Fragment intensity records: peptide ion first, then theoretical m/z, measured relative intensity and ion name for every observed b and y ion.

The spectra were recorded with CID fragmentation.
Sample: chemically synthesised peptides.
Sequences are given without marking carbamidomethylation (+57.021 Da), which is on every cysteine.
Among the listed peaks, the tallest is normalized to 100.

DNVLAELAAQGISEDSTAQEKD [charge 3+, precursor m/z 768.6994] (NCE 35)
230.077  8 <b2>
260.124  3 <y4²⁺>
262.140  16 <y2>
329.146  14 <b3>
391.182  26 <y3>
442.230  22 <b4>
513.267  13 <b5>
519.241  29 <y4>
555.233  20 <y10²⁺>
590.278  23 <y5>
640.286  37 <y12²⁺>
642.309  51 <b6>
691.326  67 <y6>
704.315  40 <y13²⁺>
755.393  100 <b7>
778.358  5 <y7>
826.430  32 <b8>
831.894  36 <y16²⁺>
893.385  64 <y8>
896.416  55 <y17²⁺>
897.468  31 <b9>
931.934  63 <y18²⁺>
988.476  55 <y19²⁺>
1022.427  71 <y9>
1025.526  20 <b10>
1038.011  25 <y20²⁺>
1082.548  16 <b11>
1086.027  26 <b21²⁺>
1109.459  35 <y10>
1195.632  29 <b12>
1222.543  6 <y11>
1279.565  1 <y12>
1282.664  7 <b13>
1411.706  7 <b14>
1478.661  1 <y14>
1526.733  4 <b15>
1714.813  2 <b17>
1785.850  3 <b18>

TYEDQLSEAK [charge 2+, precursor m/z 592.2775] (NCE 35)
218.150  4 <y2>
265.118  25 <b2>
274.158  1 <y5²⁺>
338.187  1 <y6²⁺>
347.193  4 <y3>
394.161  7 <b3>
395.701  1 <y7²⁺>
434.225  20 <y4>
460.222  2 <y8²⁺>
509.188  4 <b4>
541.754  8 <y9²⁺>
547.309  9 <y5>
637.246  3 <b5>
675.367  7 <y6>
750.330  8 <b6>
790.394  29 <y7>
837.362  3 <b7>
919.437  100 <y8>
966.405  3 <b8>
1037.442  3 <b9>
1082.500  1 <y9>

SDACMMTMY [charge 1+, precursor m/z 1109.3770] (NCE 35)
313.122  1 <y2>
414.169  1 <y3>
434.134  1 <b4>
545.210  2 <y4>
565.174  7 <b5>
676.250  2 <y5>
696.215  17 <b6>
797.263  23 <b7>
836.281  3 <y6>
907.318  1 <y7>
928.303  100 <b8>
1022.345  1 <y8>

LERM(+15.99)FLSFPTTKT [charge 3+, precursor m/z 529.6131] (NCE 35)
175.108  1 <y3²⁺>
200.121  1 <b3²⁺>
243.134  2 <b2>
248.160  2 <y2>
274.158  35 <y5²⁺>
347.692  19 <y6²⁺>
349.208  3 <y3>
391.208  5 <y7²⁺>
399.235  2 <b3>
403.715  33 <b6²⁺>
447.231  13 <b7²⁺>
447.750  8 <y8²⁺>
450.256  11 <y4>
520.765  44 <b8²⁺>
521.284  44 <y9²⁺>
546.270  3 <b4>
547.309  100 <y5>
569.292  3 <b9²⁺>
594.802  1 <y10²⁺>
619.816  3 <b10²⁺>
670.339  7 <b11²⁺>
672.853  7 <y11²⁺>
693.339  9 <b5>
694.377  21 <y6>
734.387  32 <b12²⁺>
737.374  2 <y12²⁺>
781.409  52 <y7>
806.423  10 <b6>
893.455  11 <b7>
894.493  6 <y8>
1040.523  17 <b8>
1041.562  10 <y9>
1137.576  1 <b9>
1238.624  1 <b10>
1339.672  1 <b11>